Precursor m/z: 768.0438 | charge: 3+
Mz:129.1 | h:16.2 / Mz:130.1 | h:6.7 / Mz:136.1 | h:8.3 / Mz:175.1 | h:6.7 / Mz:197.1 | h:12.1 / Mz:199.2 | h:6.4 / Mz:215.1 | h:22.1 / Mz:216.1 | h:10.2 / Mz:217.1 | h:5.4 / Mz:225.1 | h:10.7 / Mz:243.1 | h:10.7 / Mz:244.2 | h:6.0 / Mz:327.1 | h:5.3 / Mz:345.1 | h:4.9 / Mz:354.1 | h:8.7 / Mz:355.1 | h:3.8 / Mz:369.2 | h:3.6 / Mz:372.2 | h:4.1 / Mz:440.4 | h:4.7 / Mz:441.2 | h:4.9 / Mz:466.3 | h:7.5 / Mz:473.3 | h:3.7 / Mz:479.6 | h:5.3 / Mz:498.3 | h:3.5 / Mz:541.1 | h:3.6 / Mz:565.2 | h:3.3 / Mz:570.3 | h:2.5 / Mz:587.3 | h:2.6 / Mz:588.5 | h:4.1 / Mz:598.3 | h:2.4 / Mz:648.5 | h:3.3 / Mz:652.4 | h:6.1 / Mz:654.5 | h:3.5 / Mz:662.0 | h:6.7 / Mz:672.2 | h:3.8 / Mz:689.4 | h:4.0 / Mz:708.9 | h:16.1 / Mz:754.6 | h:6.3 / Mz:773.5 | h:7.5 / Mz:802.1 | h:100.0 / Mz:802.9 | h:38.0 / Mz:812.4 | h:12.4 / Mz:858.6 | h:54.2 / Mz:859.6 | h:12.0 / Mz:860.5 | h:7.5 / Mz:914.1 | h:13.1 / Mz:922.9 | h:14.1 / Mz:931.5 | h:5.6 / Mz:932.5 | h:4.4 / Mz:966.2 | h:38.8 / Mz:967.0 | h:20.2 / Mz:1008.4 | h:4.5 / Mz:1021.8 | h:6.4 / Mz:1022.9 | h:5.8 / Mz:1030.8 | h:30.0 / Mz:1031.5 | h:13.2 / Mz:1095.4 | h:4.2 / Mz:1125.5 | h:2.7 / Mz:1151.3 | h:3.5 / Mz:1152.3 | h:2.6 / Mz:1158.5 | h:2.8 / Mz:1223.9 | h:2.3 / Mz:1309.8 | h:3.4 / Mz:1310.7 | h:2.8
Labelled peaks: y1 at 175.1; y4 at 473.3; y6 at 689.4; y8 at 931.5; y8^2 at 466.3; y10^2 at 588.5; y11^2 at 652.4; y12^2 at 708.9; y13^2 at 773.5; y14^2 at 802.1; y15^2 at 858.6; y16^2 at 922.9; y17^2 at 966.2; y18^2 at 1030.8; b2 at 243.1; b3 at 372.2; b5 at 587.3; b2-H2O at 225.1; b3-H2O at 354.1; b4-H2O at 441.2; b5-NH3 at 570.3; a2 at 215.1
Putative peptide: ELESQIGELQEDLESERAAR (confident)
Formula: C94H156N28O39 | Monoisotopic mass: 2301.1084 Da | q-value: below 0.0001

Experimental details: The sample is from Xenopus laevis. Recorded for this sample: material: egg extract; extract: biotinylated H3.3 N-terminal tail peptide pull-down, streptavidin beads. The sample was digested using trypsin. Fragment spectra were generated by HCD and measured on Orbitrap Fusion. Fragments were measured at unit resolution, so match them within 0.5 m/z.